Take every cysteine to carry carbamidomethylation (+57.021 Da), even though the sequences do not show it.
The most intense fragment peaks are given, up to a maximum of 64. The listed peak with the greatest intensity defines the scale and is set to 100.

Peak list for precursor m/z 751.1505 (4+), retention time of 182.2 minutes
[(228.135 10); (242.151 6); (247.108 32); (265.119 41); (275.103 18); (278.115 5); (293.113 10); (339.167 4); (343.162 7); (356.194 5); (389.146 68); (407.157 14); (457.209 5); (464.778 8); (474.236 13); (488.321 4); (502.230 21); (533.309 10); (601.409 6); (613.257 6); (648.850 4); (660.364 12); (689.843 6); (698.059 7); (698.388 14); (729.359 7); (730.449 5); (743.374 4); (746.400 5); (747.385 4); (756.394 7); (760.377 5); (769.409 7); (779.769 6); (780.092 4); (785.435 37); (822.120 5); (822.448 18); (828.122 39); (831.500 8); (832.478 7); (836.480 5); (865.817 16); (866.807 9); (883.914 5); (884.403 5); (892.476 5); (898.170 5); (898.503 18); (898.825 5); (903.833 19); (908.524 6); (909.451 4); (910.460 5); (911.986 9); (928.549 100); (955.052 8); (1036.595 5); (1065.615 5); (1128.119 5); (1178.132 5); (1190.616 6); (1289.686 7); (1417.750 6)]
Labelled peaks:
y(4)	488.32
y(5) +I	601.41
y(6) +E	730.45
y(7) +T	831.50
y(8) +P	928.55
y(8)++	464.78
y(9) +H	1065.62
y(9)++	533.31
y(12)++ +SGS	648.85
y(14)++ +TN	756.39
y(17)++ +PTI	911.99
y(18)+++ +R	660.36
y(19)+++ +I	698.06
y(20)++ +Y	1128.12
y(21)+++ +V	785.44
y(22)+++ +Q	828.12
y(23)+++ +L	865.82
y(24)+++ +N	903.83
b(2) +EY	293.11
b(3) +N	407.16
y(14)-H2O++	747.39
b(2)-H2O	275.10
b(3)-H2O	389.15
b(4)-H2O	502.23
b(6)-H2O	729.36
a(2)	265.12
int. NL	228.14
int. LQ	242.15
int. YN	278.12
int. NLQ	356.19
y(19)+++ M+1	698.39
Top candidate: EYNLQVYIRPTITNSGSHPTEIIVTR (prob. 99%)
Mods: none | Elemental formula: C133H213N37O42 | Calculated monoisotopic mass: 3000.5669 Da | Cleavages seen: 16 of 25 | Taxon: Homo sapiens | Precursor neutral mass: 3000.573 Da | Stretches of unproven order: E1-Y2, P10-I12, T13-N14, S15-S17, I23-R26

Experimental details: The sample was obtained from Homo sapiens. Conditions of this sample: material: high-grade serous ovarian tumour tissue; clinical group: high-grade serous ovarian cancer. The peptides result from digestion with trypsin. Fragmentation method: HCD.